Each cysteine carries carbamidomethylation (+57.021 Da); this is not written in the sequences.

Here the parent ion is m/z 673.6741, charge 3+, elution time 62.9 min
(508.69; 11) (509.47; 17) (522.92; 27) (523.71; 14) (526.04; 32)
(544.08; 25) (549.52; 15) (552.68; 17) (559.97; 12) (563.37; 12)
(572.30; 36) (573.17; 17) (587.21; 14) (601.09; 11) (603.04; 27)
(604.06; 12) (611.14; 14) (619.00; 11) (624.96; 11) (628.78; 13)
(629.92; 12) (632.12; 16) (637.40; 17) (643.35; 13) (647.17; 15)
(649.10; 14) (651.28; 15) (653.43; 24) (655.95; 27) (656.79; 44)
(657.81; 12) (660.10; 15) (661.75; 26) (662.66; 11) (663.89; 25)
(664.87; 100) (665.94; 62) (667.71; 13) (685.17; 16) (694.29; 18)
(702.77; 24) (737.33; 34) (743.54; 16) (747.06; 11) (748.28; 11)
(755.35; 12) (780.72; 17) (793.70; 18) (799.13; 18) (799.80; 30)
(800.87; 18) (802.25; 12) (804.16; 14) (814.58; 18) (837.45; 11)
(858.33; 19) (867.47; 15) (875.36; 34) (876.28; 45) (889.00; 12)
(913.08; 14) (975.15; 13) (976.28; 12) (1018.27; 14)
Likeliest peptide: CRKEDLELVEDVLDSAK (almost certain)
Explained intensity: 11%; Bonds covered: 4 of 16; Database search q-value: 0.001
Annotated peaks: 876.28 = y8, 802.25 = b6, 522.92 = b8++, 572.30 = b9++, 694.29 = b11++

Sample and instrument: Proteins were cut into peptides with trypsin. Peptides were fragmented with CID. Fragments were measured at unit resolution, so match them within 0.5 m/z.